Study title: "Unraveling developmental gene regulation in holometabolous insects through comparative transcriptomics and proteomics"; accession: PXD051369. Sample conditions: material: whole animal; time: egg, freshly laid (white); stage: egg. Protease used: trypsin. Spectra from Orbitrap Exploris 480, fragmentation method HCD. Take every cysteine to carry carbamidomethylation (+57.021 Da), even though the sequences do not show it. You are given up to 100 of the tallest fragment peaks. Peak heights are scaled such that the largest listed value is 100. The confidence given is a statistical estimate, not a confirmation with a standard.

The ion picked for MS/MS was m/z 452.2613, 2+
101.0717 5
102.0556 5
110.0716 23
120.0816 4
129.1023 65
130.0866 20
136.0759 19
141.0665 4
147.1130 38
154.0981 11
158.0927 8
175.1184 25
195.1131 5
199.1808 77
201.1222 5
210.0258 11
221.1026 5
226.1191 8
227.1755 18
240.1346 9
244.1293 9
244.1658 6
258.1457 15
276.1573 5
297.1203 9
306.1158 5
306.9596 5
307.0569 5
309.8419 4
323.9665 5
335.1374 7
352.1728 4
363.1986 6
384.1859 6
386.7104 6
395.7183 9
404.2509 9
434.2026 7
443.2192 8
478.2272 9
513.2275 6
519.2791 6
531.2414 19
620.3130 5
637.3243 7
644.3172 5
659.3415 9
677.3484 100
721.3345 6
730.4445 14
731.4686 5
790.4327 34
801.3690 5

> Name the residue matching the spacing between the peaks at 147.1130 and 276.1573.
A gap of 129.0443 fits glutamate (E), residue mass 129.0426.

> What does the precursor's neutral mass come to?
902.508 Da [(m/z − 1.00728) × 2].

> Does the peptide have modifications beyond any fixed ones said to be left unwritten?
No, there is none to report.

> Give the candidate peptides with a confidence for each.
LLGTDKEK (0.99)

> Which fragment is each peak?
{"102.0556": "immonium E", "129.1023": "y(1)-H2O", "130.0866": "y(1)-NH3", "147.1130": "y(1)", "199.1808": "a(2)", "227.1755": "b(2)", "244.1293": "internal DK", "258.1457": "y(2)-H2O", "276.1573": "y(2)", "386.7104": "y(7)-H2O²⁺", "395.7183": "y(7)²⁺", "404.2509": "y(3)", "519.2791": "y(4)", "659.3415": "y(6)-H2O", "677.3484": "y(6)", "790.4327": "y(7)"}

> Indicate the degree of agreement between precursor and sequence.
theoretical_mz=452.2609; error=+0.8 ppm.

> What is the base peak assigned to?
The peak at m/z 677.3484 comes from y(6), that is, the last 6 residues (GTDKEK), charge 1+.

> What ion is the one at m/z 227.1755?
The peak at m/z 227.1755 is the ion b(2), which here means the first 2 residues (LL), charge 1+.